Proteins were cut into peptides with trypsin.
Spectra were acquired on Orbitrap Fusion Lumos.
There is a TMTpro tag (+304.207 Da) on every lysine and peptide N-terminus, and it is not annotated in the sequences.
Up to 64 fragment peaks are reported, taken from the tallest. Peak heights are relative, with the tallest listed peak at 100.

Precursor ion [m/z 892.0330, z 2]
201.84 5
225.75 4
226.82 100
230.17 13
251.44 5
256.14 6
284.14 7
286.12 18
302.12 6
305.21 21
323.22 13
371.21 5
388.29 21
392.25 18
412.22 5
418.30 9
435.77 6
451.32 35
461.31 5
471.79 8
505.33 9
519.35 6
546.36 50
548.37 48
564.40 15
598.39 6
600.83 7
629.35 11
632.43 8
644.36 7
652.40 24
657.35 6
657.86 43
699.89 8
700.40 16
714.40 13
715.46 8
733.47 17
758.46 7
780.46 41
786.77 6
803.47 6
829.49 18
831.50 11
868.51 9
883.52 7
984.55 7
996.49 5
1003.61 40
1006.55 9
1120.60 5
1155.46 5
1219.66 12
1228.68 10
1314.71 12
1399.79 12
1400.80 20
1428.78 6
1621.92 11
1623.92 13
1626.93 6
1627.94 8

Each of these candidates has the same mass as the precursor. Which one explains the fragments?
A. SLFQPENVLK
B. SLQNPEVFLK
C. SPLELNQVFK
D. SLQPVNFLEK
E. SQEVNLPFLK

A = SLFQPENVLK. b and y ions matched in the spectrum: 10 for A, 5 for B, 3 for C, 3 for D and 5 for E.

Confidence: very strong, 99%
Labelled peaks: [(780.46, "b4"), (1003.61, "y6"), (451.32, "y1"), (652.40, "b3"), (305.21, "intact tag"), (392.25, "b1"), (564.40, "y2"), (1219.66, "b8"), (505.33, "b2"), (1006.55, "b6"), (883.52, "prec-NH3++"), (1120.60, "b7")]